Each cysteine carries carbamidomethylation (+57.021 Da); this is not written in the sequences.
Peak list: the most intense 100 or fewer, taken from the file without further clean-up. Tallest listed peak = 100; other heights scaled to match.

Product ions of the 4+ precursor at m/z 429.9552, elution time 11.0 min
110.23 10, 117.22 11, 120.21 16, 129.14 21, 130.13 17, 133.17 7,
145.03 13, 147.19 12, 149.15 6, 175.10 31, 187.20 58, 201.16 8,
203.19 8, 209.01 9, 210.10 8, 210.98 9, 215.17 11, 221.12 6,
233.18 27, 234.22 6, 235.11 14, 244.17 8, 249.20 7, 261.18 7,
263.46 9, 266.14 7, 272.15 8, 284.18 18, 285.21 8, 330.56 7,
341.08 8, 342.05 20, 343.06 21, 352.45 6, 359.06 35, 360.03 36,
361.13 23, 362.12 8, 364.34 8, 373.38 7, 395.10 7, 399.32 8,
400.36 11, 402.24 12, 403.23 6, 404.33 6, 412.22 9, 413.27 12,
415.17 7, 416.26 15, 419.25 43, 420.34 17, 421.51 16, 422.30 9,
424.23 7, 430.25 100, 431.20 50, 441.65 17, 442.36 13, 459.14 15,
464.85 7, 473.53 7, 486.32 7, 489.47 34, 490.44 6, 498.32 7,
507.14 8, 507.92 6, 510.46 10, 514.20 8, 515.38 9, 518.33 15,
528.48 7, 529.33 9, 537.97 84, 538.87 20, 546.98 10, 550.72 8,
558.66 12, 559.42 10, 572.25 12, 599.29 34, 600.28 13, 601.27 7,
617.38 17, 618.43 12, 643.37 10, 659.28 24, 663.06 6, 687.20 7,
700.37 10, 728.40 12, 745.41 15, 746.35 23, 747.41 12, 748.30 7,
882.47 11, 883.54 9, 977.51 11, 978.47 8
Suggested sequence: no peptide assigned

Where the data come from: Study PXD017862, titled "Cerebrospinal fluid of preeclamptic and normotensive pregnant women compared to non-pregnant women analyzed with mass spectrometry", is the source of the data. Source species: Homo sapiens. Sample conditions: material: cerebrospinal fluid. The proteins were cleaved with trypsin. Peptides were fragmented with HCD and the spectra were recorded on Orbitrap Fusion Lumos. Fragments were measured at unit resolution, so match them within 0.5 m/z.